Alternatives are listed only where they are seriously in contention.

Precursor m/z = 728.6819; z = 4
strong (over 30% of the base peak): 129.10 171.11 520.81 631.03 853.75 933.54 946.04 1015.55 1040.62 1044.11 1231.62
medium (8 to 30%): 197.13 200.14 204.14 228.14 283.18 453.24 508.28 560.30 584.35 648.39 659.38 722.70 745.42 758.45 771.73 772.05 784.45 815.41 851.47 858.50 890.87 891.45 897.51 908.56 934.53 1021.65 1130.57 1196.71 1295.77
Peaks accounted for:
204.14	y2
560.30	y5
659.38	y6
758.45	y7
1040.62	y10
520.81	y10^2
1196.71	y12
1295.77	y13
648.39	y13^2
897.51	y18^2
946.04	y19^2
631.03	y19^3
1044.11	y21^2
890.87	y27^3
933.54	y29^3
171.11	b2
584.35	b7
1021.65	b11
858.50	b18^2
129.10	y1-H2O
197.13	internal PV
283.18	internal PGK
First choice: IGAGSVVLKPVPPNSTVVGVPGKVVIQDGK
How sure: fairly confident, 90%
Alternatives: none
PTMs: none; Monoisotopic mass: 2910.6906 Da; Bond coverage: 14 of 29; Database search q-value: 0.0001; Measured neutral mass: 2910.698 Da; Order taken from the database: G4-V7, L8-K9, P10-V11, P13-V17, G19-V20, P21-K23, I26-D28, G29-K30

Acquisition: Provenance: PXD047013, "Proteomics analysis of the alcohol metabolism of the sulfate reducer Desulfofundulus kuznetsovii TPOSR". organism=Desulfofundulus sp. TPOSR. Experimental condition: strain: TPOSR (DSM 110707); genome: GCF_011393055.1; material: cells; treatment: lactate (20 mM) as electron donor; time: mid-exponential phase. Cleaved with trypsin. Acquisition details: instrument Orbitrap Exploris 480, fragmentation HCD.